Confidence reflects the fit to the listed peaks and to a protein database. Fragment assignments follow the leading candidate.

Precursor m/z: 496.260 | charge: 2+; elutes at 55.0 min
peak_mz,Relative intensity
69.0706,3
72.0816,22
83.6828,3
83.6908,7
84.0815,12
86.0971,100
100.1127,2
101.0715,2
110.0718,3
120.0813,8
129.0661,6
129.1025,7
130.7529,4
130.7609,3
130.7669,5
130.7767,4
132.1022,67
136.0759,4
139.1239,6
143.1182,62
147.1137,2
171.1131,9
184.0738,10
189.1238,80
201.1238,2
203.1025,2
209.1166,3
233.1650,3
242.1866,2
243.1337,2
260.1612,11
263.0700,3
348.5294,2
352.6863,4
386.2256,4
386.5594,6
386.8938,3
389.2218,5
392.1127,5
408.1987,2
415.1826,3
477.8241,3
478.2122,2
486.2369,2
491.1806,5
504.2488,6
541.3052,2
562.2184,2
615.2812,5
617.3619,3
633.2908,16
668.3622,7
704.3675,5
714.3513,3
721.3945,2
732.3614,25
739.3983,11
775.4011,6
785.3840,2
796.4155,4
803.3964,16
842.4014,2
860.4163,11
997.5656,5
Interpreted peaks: 72.0816: imm V | 84.0815: imm K-NH3 | 86.0971: imm L/I | 101.0715: internal-AG-CO | 129.0661: internal-AG | 132.1022: y(1) | 171.1131: y(2)-H2O | 189.1238: y(2) | 242.1866: b(2) | 260.1612: y(3) | 263.0700: internal-M[+15.9949]D | 389.2218: b(3) | 392.1127: internal-M[+15.9949]DE | 415.1826: internal-DEVA | 486.2369: b(4)-H2O | 491.1806: internal-M[+15.9949]DEV | 504.2488: b(4) | 615.2812: b(5)-H2O | 633.2908: b(5) | 668.3622: b(6)-CH4SO | 704.3675: a(6) | 714.3513: b(6)-H2O | 732.3614: b(6) | 739.3983: b(7)-CH4SO | 775.4011: a(7) | 785.3840: b(7)-H2O | 796.4155: b(8)-CH4SO | 803.3964: b(7) | 842.4014: b(8)-H2O | 860.4163: b(8)
Plausible peptides:
1. KLM[+15.9949]DEVAGI	99%
Molecular formula: C42H74N10O15S
Share of listed intensity explained: 71%
Bonds covered: 7 of 8
Organism: Homo sapiens

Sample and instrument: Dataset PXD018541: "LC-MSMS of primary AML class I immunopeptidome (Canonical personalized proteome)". Sampled organism(s): Homo sapiens. No protease was used to prepare these peptides. Acquisition was done on Q Exactive HF.